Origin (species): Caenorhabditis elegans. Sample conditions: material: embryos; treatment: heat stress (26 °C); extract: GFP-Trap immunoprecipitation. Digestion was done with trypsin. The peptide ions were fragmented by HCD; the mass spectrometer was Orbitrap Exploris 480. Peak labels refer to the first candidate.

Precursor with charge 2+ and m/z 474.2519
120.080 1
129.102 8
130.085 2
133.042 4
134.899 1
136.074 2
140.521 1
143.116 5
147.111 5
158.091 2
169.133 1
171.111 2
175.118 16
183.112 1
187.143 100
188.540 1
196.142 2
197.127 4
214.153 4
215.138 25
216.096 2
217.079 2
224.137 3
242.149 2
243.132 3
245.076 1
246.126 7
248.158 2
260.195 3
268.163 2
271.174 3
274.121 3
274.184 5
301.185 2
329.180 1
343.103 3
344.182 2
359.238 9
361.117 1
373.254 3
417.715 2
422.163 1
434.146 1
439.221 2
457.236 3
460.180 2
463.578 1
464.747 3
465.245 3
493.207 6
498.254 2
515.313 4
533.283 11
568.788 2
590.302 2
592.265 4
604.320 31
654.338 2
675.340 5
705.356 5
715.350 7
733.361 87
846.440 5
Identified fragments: 175.118 [y1] | 274.184 [y2] | 373.254 [y3] | 533.283 [y4] | 604.320 [y5] | 733.361 [y6] | 846.440 [y7] | 215.138 [b2] | 344.182 [b3] | 158.091 [y1-NH3] | 715.350 [y6-H2O] | 197.127 [b2-H2O] | 187.143 [a2] | 465.245 [precursor-H2O++] | 243.132 [internal-LE] | 343.103 [internal-EAC[Carbamidomethyl]-H2O] | 361.117 [internal-EAC[Carbamidomethyl]] | 460.180 [internal-EAC[Carbamidomethyl]V] | 133.042 [imm. C(cam)]
Ranked matches:
#1 TLEAC[Carbamidomethyl]VVR (almost certain, 99%)
Modified residues: carbamidomethylation on C5
Chemical formula: C39H70N12O13S
Matched intensity: 71%
Bond coverage: 7 of 7
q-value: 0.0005
From protein: Tripeptidyl-peptidase 2 (tpp-2, Q09541)
Position in protein: 783-790
Species: Caenorhabditis elegans
Precursor neutral mass: 946.489 Da